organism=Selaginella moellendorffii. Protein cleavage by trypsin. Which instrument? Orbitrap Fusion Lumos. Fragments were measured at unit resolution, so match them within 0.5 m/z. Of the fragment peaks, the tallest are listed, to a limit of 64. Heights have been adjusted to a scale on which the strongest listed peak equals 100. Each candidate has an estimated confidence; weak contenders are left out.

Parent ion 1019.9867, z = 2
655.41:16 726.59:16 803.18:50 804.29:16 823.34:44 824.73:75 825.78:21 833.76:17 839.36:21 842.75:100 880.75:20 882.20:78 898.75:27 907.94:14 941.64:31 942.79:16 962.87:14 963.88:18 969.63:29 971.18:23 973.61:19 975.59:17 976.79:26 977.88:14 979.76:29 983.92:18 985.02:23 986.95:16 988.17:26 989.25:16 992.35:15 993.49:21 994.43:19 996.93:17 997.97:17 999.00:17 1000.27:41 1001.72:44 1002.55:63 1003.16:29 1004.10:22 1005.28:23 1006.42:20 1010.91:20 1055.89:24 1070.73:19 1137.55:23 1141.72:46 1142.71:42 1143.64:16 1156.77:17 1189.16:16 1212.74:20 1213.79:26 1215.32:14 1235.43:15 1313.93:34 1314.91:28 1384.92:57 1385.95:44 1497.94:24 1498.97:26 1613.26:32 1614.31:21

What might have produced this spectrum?
1. LYHQIATAAESGWDFSSR 0.99

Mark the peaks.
{"b5": 655.41, "b6": 726.59, "b8-18": 880.75, "y16^2": 882.20, "b8": 898.75, "y8": 941.64, "y8+i": 942.79, "y17^2": 963.88, "b9": 969.63, "y9": 1070.73, "y10": 1141.72, "y11": 1212.74, "y12": 1313.93, "y12+i": 1314.91, "y13": 1384.92, "y13+i": 1385.95, "y14": 1497.94, "y14+i": 1498.97}

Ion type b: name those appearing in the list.
b5, b6, b8 and b9.

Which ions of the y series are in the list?
y8, y9, y10, y11, y12, y13, y14, y16 and y17.

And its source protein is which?
Trehalase (SELMODRAFT_177119, D8S5R3), residues 342 to 359; the same sequence is also encoded elsewhere (other genes: 3).

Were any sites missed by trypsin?
None.